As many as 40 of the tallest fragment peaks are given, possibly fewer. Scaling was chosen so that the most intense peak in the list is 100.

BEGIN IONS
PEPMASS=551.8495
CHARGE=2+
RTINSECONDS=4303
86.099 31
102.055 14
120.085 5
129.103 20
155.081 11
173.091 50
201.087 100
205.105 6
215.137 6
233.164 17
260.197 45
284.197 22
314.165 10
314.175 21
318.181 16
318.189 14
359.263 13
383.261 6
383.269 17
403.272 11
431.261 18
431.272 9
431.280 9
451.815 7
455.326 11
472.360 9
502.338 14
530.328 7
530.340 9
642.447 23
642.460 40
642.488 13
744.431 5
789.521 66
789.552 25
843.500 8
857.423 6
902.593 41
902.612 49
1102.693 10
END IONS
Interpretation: AELFGLLVKL (secure, 99%)
Modified residues: none | Elemental formula: C54H91N11O13 | Calculated monoisotopic mass: 1101.6798 Da | Precursor error: +4.2 ppm | Backbone bonds with an ion: 5 of 9 | Observed mass: 1101.684 Da | Residues whose order the peaks leave open: A1-E2, G5-L7, K9-L10
Peaks accounted for:
86.099 → imm. L/I
102.055 → imm. E
173.091 → a2
201.087 → b2
260.197 → y2
284.197 → internal GLL
314.175 → b3
318.181 → internal LFG
359.263 → y3
383.269 → internal GLLV
451.815 → y8 2+
455.326 → y4-NH3
642.460 → y6
744.431 → b7
789.521 → y7
843.500 → b8
902.612 → y8
1102.693 → prec

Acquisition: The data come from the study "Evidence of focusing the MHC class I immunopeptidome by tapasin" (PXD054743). The origin of the sample is Homo sapiens. The sample: strain: LCL 721.220; material: B-lymphoblast cell line; genotype: HLA-B*44:05 with tapasin; extract: MHC class I immunoaffinity purified peptides, acid eluted; fraction: 6. Enzyme: none (no digestion step). MS used: TripleTOF 5600.